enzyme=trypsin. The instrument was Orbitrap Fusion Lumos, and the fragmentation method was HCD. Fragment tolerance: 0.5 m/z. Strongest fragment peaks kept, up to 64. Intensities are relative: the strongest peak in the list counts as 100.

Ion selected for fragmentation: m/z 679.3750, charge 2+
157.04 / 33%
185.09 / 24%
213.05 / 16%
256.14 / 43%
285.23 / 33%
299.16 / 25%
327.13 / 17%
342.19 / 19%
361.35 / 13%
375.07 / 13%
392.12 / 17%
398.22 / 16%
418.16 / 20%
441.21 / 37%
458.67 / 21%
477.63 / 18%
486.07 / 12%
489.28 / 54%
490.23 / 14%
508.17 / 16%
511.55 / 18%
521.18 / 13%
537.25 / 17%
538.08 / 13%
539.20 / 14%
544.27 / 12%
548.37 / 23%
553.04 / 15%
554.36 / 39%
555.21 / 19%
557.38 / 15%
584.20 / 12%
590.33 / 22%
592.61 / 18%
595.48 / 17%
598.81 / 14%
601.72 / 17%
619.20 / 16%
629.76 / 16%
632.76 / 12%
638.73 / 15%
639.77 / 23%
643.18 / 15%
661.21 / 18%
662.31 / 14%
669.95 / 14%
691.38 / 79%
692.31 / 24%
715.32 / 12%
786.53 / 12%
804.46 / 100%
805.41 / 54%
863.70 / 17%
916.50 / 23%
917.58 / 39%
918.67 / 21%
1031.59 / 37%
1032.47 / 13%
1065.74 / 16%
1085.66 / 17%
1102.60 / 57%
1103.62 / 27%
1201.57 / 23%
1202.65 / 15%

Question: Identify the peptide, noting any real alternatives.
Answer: [Carbamyl]-LVANLLTTAGADR, probability 90%

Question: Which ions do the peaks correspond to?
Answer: 361.35 [y3] | 418.16 [y4] | 489.28 [y5] | 590.33 [y6] | 691.38 [y7] | 804.46 [y8] | 917.58 [y9] | 1031.59 [y10] | 1102.60 [y11] | 1201.57 [y12] | 157.04 [b1] | 256.14 [b2] | 327.13 [b3] | 441.21 [b4] | 554.36 [b5] | 537.25 [b5-NH3] | 299.16 [a3] | 490.23 [y5 13C] | 555.21 [b5 13C] | 692.31 [y7 13C] | 805.41 [y8 13C] | 918.67 [y9 13C] | 1032.47 [y10 13C] | 1103.62 [y11 13C] | 1202.65 [y12 13C]

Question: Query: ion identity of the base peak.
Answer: m/z 804.46 is due to y8, that is, the last 8 residues (LTTAGADR), charge 1+.